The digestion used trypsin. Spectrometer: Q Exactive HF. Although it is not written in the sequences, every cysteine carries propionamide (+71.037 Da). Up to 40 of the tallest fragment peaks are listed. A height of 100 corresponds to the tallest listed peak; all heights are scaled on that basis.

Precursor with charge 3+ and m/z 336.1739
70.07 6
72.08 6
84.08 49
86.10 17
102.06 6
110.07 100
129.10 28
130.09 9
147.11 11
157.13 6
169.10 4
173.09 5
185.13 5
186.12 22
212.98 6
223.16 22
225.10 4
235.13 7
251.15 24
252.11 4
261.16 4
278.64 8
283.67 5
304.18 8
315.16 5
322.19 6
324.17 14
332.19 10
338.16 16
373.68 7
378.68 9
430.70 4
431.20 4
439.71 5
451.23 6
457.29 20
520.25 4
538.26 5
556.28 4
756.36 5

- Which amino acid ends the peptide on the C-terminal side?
  K = lysine.

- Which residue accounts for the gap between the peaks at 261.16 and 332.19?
  A gap of 71.03 fits alanine (A), residue mass 71.04.

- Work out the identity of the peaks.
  {"147.11": "y1", "261.16": "y2", "332.19": "y3", "235.13": "y4^2+", "556.28": "y5", "278.64": "y5^2+", "756.36": "y7", "378.68": "y7^2+", "251.15": "b2", "322.19": "b3", "451.23": "b4", "538.26": "b5", "338.16": "b6^2+", "373.68": "b7^2+", "430.70": "b8^2+", "129.10": "y1-H2O", "130.09": "y1-NH3", "315.16": "y3-NH3", "304.18": "b3-H2O", "520.25": "b5-H2O", "223.16": "a2", "157.13": "internal LA-CO", "185.13": "internal LA", "225.10": "internal SH", "84.08": "immonium K-NH3", "86.10": "immonium L/I", "102.06": "immonium E", "110.07": "immonium H"}

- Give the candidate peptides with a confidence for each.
  HLAESHANK
Estimated confidence: near certain, 99%

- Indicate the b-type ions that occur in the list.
  b2, b3, b4, b5, b6, b7 and b8.

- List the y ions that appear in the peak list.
  y1, y2, y3, y4, y5 and y7.